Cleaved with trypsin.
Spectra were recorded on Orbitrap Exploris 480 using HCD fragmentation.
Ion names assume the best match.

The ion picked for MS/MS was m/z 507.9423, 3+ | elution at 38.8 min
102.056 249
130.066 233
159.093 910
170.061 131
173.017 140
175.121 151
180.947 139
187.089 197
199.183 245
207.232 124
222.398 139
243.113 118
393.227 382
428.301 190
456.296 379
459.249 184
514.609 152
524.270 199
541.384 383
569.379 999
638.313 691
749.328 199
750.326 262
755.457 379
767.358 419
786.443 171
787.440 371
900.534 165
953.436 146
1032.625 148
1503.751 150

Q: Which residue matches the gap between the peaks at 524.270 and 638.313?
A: Here the gap is 114.043, a match for asparagine (N) with its residue mass of 114.043.

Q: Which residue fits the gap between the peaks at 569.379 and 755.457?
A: The interval measures 186.078 and matches tryptophan (W), residue mass 186.079.

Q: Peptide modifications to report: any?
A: No, there is none to report.

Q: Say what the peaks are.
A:
102.056 E immonium
159.093 W immonium
175.121 y1
393.227 y3
428.301 a4
456.296 b4
524.270 y4
541.384 a5
569.379 b5
638.313 y5
750.326 y6-NH3
755.457 b6
767.358 y6
953.436 y7

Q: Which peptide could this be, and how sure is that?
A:
1. RVSLLWENMFAR | 0.99